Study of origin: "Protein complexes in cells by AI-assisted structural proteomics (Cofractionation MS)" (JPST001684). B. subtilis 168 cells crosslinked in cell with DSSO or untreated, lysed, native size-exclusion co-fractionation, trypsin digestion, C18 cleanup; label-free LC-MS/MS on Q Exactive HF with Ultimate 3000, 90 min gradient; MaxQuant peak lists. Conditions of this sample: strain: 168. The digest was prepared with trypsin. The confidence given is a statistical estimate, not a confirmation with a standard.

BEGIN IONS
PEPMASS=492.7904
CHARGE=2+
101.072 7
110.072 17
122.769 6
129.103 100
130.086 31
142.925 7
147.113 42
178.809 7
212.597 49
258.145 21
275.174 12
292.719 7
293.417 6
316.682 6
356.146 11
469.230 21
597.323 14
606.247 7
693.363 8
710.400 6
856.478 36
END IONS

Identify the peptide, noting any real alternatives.
KPEELIQK, 0.99

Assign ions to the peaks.
129.10,y1-H2O
147.11,y1
856.48,y7
130.09,y1-NH3
469.23,internal PEEL
258.15,y2-NH3
597.32,b5
275.17,y2
356.15,internal PEE
101.07,imm. Q
710.40,b6

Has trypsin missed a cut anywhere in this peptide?
None.

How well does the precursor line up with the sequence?
Referenced to the computed m/z of 492.7898, the error is +1.1 ppm.

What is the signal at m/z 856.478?
m/z 856.478 = y7; the last 7 residues (PEELIQK), charge 1+.

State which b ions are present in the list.
b5 and b6.